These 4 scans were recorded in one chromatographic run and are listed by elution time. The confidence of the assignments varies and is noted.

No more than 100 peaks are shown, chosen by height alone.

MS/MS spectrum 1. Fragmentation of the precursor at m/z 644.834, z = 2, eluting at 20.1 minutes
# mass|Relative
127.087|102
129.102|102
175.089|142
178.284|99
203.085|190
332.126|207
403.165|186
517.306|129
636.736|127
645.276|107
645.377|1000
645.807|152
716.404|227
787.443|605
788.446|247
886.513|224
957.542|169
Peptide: AMEAVAAQGK[GG]AK
Confidence in the match: 85%
Calculated monoisotopic mass: 1287.6605 Da
Labelled peaks: y1-H2O = 129.102; a2 = 175.089; b2 = 203.085; b3 = 332.126; b4 = 403.165; y4 = 517.306; y6 = 716.404; y7 = 787.443; y7+i = 788.446; y8 = 886.513; y9 = 957.542

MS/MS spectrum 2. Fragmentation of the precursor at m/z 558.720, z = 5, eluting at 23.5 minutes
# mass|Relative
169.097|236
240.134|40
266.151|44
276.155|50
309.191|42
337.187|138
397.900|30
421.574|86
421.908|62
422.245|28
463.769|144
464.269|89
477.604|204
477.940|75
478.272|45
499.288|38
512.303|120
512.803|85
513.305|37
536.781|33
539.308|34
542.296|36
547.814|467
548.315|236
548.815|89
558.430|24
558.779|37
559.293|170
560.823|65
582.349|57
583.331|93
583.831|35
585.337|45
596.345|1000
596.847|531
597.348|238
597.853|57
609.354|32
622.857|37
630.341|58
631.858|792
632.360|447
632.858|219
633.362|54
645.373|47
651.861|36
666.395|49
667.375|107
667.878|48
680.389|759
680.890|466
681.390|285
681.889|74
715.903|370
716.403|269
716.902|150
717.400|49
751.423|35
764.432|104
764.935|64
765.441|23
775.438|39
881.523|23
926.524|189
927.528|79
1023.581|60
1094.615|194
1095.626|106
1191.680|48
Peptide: KDVK[GG]KPAAAPAPAPAPAPAPAKPKEEK
Confidence in the match: 65%
Also possible: K[GG]DVKKPAAAPAPAPAPAPAPAKPKEEK (confidence 20%); KDVKK[GG]PAAAPAPAPAPAPAPAKPKEEK (confidence 15%)
Labelled peaks under the best match: internal PA = 169.097; internal PAA = 240.134; internal PAP = 266.151; y2 = 276.155; internal APAP = 337.187; b11(3+) = 397.900; y12(3+) = 421.574; y12(3+)+i = 421.908; y12(3+)+2i = 422.245; y8(2+) = 463.769; y8(2+)+i = 464.269; y14(3+) = 477.604; y14(3+)+i = 477.940; y14(3+)+2i = 478.272; y9(2+) = 499.288; b9(2+) = 512.303; b9(2+)+i = 512.803; b9(2+)+2i = 513.305; y10-NH3(2+) = 539.308; y10(2+) = 547.814; y10(2+)+i = 548.315; y10(2+)+2i = 548.815; b10(2+) = 560.823; y11(2+) = 583.331; y11(2+)+i = 583.831; b4 = 585.337; b11(2+) = 596.345; b11(2+)+i = 596.847; b11(2+)+2i = 597.348; b11(2+)+3i = 597.853; y12-H2O(2+) = 622.857; y5 = 630.341; y12(2+) = 631.858; y12(2+)+i = 632.360; y12(2+)+2i = 632.858; y12(2+)+3i = 633.362; y13(2+) = 667.375; y13(2+)+i = 667.878; b13(2+) = 680.389; b13(2+)+i = 680.890; b13(2+)+2i = 681.390; b13(2+)+3i = 681.889; y14(2+) = 715.903; y14(2+)+i = 716.403; y14(2+)+2i = 716.902; y14(2+)+3i = 717.400; y15(2+) = 751.423; b15(2+) = 764.432; b15(2+)+i = 764.935; b15(2+)+2i = 765.441; b7 = 881.523; y8 = 926.524; y8+i = 927.528; b9 = 1023.581; y10 = 1094.615; y10+i = 1095.626; b11 = 1191.680

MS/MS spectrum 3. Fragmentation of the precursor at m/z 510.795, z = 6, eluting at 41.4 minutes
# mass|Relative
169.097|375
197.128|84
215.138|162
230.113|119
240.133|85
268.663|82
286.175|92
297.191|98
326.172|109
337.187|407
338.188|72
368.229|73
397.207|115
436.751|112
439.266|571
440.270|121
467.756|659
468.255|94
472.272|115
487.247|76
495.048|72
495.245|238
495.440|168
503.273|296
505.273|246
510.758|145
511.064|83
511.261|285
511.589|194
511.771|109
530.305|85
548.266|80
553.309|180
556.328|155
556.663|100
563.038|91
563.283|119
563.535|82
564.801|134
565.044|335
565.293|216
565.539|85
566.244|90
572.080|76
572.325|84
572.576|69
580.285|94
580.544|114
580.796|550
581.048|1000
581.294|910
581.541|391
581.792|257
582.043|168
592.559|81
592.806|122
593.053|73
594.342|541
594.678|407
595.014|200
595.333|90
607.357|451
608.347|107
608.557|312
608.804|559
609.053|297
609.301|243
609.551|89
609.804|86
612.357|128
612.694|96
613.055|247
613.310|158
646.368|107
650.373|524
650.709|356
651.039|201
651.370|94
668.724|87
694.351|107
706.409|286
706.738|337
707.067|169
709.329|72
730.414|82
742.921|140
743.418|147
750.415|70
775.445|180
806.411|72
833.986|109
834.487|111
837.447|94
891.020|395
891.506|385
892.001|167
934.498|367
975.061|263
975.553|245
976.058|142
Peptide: KPAAAPAPAPAPAPAPAKPKEEKIDLSAIK[GG]
Confidence in the match: 50%
Also possible: KPAAAPAPAPAPAPAPAKPK[GG]EEKIDLSAIK (confidence 25%); KPAAAPAPAPAPAPAPAKPKEEK[GG]IDLSAIK (confidence 10%)
Labelled peaks under the best match: internal PAA = 240.133; b6(2+) = 268.663; b3 = 297.191; internal APAP = 337.187; internal APAP+i = 338.188; b4 = 368.229; b10(2+) = 436.751; b5 = 439.266; b5+i = 440.270; b11(2+) = 472.272; internal PAPAPA = 505.273; y15(3+) = 594.342; y15(3+)+i = 594.678; y15(3+)+2i = 595.014; b7 = 607.357; y17(3+) = 650.373; y17(3+)+i = 650.709; y17(3+)+2i = 651.039; y17(3+)+3i = 651.370; y19(3+) = 706.409; y19(3+)+i = 706.738; y19(3+)+2i = 707.067; y12(2+) = 742.921; y12(2+)+i = 743.418; b9 = 775.445; y15(2+) = 891.020; y17(2+) = 975.061

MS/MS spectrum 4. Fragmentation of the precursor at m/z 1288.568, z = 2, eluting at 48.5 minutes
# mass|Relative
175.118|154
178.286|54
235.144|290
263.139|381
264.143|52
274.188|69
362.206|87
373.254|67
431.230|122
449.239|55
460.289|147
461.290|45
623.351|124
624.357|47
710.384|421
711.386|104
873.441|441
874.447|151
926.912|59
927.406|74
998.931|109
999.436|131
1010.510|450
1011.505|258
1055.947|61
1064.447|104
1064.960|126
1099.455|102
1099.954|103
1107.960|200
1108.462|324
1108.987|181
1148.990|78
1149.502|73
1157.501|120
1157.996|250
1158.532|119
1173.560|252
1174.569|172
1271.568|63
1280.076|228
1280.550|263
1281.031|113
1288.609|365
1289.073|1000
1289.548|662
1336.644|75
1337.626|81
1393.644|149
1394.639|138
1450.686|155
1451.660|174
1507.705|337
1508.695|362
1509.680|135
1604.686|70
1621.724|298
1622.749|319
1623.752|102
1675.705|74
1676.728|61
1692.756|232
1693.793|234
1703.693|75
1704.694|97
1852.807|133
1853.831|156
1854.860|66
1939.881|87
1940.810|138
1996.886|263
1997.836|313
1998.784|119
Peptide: YVVSMGSC[Carbamidomethyl]ANGGGYYHYSYSVVR
Confidence in the match: 99%
Calculated monoisotopic mass: 2575.1260 Da
Labelled peaks: y1 = 175.118; a2 = 235.144; b2 = 263.139; b2+i = 264.143; y2 = 274.188; b3 = 362.206; y3 = 373.254; b4-H2O = 431.230; b4 = 449.239; y4 = 460.289; y4+i = 461.290; y5 = 623.351; y5+i = 624.357; y6 = 710.384; y6+i = 711.386; y7 = 873.441; y7+i = 874.447; y16(2+) = 926.912; y16(2+)+i = 927.406; y18(2+) = 998.931; y18(2+)+i = 999.436; y8 = 1010.510; y8+i = 1011.505; y19-NH3(2+) = 1055.947; y19(2+) = 1064.447; y20-NH3(2+) = 1099.455; y20-NH3(2+)+i = 1099.954; y20(2+) = 1107.960; b11-H2O = 1108.462; y21-NH3(2+) = 1148.990; y21(2+) = 1157.501; y21(2+)+i = 1157.996; y9 = 1173.560; y9+i = 1174.569; precursor-NH3(2+) = 1280.076; y10 = 1336.644; y11 = 1393.644; y11+i = 1394.639; y12 = 1450.686; y13 = 1507.705; y13+i = 1508.695; y14-NH3 = 1604.686; y14 = 1621.724; a16 = 1675.705; y15 = 1692.756; b16 = 1703.693; b16+i = 1704.694; y16 = 1852.807; y18 = 1996.886

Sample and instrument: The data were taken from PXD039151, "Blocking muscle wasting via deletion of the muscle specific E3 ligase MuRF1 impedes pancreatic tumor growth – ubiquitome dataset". The sample derives from Mus musculus. Experimental condition: material: tibialis anterior muscle (pooled); extract: diGly (K-ε-GG) ubiquitin remnant peptide enrichment. The peptides result from digestion with trypsin. Which instrument and fragmentation? Orbitrap Fusion Lumos and HCD.